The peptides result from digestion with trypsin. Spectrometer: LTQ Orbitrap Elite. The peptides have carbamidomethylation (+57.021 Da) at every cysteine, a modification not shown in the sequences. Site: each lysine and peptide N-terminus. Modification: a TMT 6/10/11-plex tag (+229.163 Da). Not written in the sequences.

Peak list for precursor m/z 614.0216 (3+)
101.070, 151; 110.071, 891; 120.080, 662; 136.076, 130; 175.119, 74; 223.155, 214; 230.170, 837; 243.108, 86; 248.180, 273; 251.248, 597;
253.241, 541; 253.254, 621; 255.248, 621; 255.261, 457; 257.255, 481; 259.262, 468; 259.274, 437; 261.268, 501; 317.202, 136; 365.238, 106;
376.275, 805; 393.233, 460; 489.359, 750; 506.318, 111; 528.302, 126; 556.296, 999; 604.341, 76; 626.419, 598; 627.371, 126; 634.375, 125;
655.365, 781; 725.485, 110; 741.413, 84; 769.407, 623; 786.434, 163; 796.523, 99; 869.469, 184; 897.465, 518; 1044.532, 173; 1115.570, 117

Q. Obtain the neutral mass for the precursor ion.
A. 1839.043 Da; that is (m/z − 1.00728) times 3.

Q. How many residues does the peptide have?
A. Number of residues: 11.

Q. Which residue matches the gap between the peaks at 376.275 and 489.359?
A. Here the gap is 113.084, a match for leucine or isoleucine (L/I) with its residue mass of 113.084.

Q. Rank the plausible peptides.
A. YYVNQFAVHIK
Match probability: 0.99
Other possibilities: none close

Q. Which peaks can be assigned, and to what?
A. 376.28 is y(1); 489.36 is y(2); 626.42 is y(3); 725.49 is y(4); 796.52 is y(5); 393.23 is b(1); 556.30 is b(2); 655.37 is b(3); 769.41 is b(4); 897.47 is b(5); 1044.53 is b(6); 1115.57 is b(7); 634.38 is y(9)-NH3++; 365.24 is a(1); 528.30 is a(2); 627.37 is a(3); 741.41 is a(4); 869.47 is a(5); 243.11 is internal-NQ; 101.07 is imm(Q); 110.07 is imm(H); 120.08 is imm(F); 136.08 is imm(Y); 230.17 is tag ion

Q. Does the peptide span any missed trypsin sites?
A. Zero.

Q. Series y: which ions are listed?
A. y1, y2, y3, y4 and y5.